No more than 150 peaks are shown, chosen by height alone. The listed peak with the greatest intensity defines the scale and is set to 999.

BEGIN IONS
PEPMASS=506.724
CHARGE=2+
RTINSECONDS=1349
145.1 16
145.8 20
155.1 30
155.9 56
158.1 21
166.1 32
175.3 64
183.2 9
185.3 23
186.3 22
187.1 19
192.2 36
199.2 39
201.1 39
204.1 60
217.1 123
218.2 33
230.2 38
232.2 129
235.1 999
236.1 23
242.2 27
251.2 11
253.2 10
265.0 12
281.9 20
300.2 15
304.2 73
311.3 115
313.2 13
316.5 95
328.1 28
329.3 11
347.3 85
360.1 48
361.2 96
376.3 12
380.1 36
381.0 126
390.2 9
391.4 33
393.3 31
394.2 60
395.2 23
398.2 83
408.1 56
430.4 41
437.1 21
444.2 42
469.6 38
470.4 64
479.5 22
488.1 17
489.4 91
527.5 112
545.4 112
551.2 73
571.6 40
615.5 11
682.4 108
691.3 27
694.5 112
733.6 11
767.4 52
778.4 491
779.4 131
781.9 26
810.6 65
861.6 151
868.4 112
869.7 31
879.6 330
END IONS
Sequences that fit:
* SGSVHFYTD 99%
Chemical formula: C45H61N11O16
Bonds covered: 7 of 8
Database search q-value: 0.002
Specificity: one end was not made by the enzyme
Residues the ladder does not order: S1-G2
Fragment matches: 204.1: a3; 217.1: y2-H2O; 232.2: b3; 235.1: y2; 398.2: y3; 545.4: y4; 682.4: y5; 778.4: b7; 779.4: b7 13C; 861.6: b8-H2O; 868.4: y7; 879.6: b8

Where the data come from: Sample source (organism): Mus musculus. The protease used was trypsin. Acquisition details: instrument LTQ Orbitrap Elite, fragmentation CID. Low-resolution MS/MS; allow 0.5 m/z on fragment masses.